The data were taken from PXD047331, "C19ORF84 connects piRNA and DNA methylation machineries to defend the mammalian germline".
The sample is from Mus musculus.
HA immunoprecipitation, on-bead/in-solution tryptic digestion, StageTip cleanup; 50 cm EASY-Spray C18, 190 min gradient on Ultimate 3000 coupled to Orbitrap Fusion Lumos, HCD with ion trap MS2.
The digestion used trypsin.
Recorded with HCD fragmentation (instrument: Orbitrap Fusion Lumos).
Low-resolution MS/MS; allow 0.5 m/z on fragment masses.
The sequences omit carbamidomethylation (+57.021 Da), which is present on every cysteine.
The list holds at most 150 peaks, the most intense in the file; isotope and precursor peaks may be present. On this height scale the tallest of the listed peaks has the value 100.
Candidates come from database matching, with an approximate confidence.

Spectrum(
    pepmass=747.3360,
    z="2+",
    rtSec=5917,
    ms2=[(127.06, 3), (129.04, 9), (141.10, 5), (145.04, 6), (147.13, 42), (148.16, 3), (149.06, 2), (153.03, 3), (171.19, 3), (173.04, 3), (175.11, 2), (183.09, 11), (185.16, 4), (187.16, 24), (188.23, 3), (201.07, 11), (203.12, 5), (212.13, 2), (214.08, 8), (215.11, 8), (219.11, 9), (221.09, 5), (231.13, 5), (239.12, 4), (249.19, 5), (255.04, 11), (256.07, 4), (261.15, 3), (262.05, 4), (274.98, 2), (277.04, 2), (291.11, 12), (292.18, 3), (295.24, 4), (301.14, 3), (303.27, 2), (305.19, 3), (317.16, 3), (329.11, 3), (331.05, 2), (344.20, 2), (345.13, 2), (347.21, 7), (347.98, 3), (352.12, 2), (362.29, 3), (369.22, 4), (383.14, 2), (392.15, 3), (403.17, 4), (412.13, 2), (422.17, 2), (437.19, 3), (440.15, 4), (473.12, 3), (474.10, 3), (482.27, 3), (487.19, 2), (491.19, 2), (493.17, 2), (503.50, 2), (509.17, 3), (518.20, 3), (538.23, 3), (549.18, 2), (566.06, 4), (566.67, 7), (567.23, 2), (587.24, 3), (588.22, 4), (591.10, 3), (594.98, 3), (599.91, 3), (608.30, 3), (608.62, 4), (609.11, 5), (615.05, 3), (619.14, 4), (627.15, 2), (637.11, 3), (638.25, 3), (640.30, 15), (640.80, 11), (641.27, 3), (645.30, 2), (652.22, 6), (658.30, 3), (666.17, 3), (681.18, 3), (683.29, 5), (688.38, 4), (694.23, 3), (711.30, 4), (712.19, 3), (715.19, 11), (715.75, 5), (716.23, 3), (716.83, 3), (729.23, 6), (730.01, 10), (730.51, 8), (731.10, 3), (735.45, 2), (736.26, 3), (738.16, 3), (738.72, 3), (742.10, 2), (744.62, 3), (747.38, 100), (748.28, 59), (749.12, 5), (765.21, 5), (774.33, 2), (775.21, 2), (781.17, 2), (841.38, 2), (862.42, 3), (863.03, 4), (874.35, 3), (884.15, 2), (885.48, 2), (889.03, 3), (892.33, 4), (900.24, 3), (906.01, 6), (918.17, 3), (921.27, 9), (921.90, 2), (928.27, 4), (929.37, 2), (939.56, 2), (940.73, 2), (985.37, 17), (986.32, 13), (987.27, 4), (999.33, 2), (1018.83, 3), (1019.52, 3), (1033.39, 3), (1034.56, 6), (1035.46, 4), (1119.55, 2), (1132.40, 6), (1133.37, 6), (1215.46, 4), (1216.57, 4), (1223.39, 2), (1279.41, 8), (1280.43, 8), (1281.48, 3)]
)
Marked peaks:
ion	m/z
y1 +K	147.13
y2 +D	262.05
y4 +M(ox)E	538.23
y5 +N	652.22
y6 +L	765.21
y7 +Y	928.27
y8 +G	985.37
y9 +M(ox)	1132.40
y9++	566.67
y10 +F	1279.41
y10++	640.30
b2 +TI	215.11
b3 +F	362.29
b4 +M(ox)	509.17
b6 +GY	729.23
y1-H2O	129.04
b3-H2O	344.20
b4-H2O	491.19
b6-H2O	711.30
b10-NH3	1215.46
a2	187.16
y7 M+1	929.37
y8 M+1	986.32
y10 M+1	1280.43
ID: TIFM(ox)GYLNM(ox)EDK 0.99
Modifications: oxidation on M4 and oxidation on M9
Molecular formula: C65H100N14O22S2
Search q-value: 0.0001
Protein: Long-chain-fatty-acid--CoA ligase ACSBG1 (Acsbg1, Q99PU5)
Location: 521-532
Protein's organism: Mus musculus
Residues whose order the peaks leave open: T1-I2, M9-E10